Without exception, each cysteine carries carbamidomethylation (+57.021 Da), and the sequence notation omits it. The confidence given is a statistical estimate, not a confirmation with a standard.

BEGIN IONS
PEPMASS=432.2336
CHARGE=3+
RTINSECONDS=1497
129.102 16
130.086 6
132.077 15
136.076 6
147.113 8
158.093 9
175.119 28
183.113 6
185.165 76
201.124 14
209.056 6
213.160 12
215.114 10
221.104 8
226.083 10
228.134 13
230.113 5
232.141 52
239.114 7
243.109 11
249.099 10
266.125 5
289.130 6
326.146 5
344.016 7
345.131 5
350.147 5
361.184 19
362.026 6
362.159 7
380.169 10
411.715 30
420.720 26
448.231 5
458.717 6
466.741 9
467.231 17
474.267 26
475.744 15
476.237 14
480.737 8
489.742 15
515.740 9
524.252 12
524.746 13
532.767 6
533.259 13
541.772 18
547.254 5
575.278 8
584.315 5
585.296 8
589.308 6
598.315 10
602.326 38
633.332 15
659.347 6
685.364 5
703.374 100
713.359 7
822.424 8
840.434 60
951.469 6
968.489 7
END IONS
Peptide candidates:
1. VLNQHTQLEGR: firm, 99%
Elemental formula: C54H91N19O18 | Calculated monoisotopic mass: 1293.6789 Da | Precursor error: +0.0 ppm | Share of listed intensity explained: 71% | Cleavages seen: 10 of 10 | Protein: Microtubule-actin cross-linking factor 1, isoforms 1/2/3/4/5 (MACF1, Q9UPN3) | Location: 3485-3495 | Species: Homo sapiens | Precursor neutral mass: 1293.679 Da
Labelled peaks: y1-NH3 (158.093) | y1 (175.119) | a2 (185.165) | b2 (213.160) | y2-NH3 (215.114) | internal HT-H2O (221.104) | internal LN (228.134) | internal TQ (230.113) | y2 (232.141) | internal HT (239.114) | internal NQ (243.109) | internal QH (266.125) | y3 (361.184) | internal NQH (380.169) | y7-H2O++ (411.715) | y7++ (420.720) | y4 (474.267) | y8-H2O++ (475.744) | y8-NH3++ (476.237) | y9-H2O++ (532.767) | y9-NH3++ (533.259) | y9++ (541.772) | y5-H2O (584.315) | y5-NH3 (585.296) | y10-H2O++ (589.308) | y10++ (598.315) | y5 (602.326) | y6-H2O (685.364) | y6 (703.374) | y7-H2O (822.424) | y7 (840.434) | y8-NH3 (951.469) | y8 (968.489)

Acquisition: This sample is of Homo sapiens origin. The sample: clinical group: histologically normal; time: fetal; material: heart; extract: basic reversed-phase peptide fractionation; method: basic reversed-phase fractionation, LTQ Orbitrap Elite; fraction: 18. The proteins had been digested by trypsin. Fragmentation | HCD.